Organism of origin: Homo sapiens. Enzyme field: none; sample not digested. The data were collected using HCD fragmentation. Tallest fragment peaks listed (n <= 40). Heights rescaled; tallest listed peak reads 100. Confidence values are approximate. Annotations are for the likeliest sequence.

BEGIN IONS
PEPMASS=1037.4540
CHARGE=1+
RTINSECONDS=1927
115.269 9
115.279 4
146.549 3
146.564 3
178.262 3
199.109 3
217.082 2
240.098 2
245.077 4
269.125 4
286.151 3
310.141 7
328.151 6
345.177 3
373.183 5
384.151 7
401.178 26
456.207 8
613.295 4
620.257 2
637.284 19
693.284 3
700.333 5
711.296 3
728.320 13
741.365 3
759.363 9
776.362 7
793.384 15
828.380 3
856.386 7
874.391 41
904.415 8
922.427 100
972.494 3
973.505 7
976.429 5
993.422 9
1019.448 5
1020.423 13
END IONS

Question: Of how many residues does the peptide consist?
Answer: Residues: 8.

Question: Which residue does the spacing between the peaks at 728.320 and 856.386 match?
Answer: The difference is 128.066, which corresponds to glutamine (Q), residue mass 128.059.

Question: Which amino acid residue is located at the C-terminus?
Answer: Y, tyrosine.

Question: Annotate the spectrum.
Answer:
* 310.14 = y2
* 637.28 = y5
* 793.38 = y6
* 922.43 = y7
* 245.08 = b2
* 401.18 = b3
* 728.32 = b6
* 856.39 = b7
* 620.26 = y5-NH3
* 776.36 = y6-NH3
* 904.42 = y7-H2O
* 711.30 = b6-NH3
* 217.08 = a2
* 373.18 = a3
* 828.38 = a7
* 1019.45 = precursor-H2O
* 1020.42 = precursor-NH3
* 199.11 = int. PT
* 286.15 = int. ER
* 328.15 = int. PTE
* 456.21 = int. PTEQ

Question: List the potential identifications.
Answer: DERPTEQY
How sure: confident, 99%

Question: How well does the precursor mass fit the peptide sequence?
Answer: The error is +0.5 ppm relative to the theoretical m/z of 1037.4534.

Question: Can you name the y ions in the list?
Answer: y2, y5, y6 and y7.

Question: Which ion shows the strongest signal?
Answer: m/z 922.427 is assigned as y7, that is, the last 7 residues (ERPTEQY), charge 1+.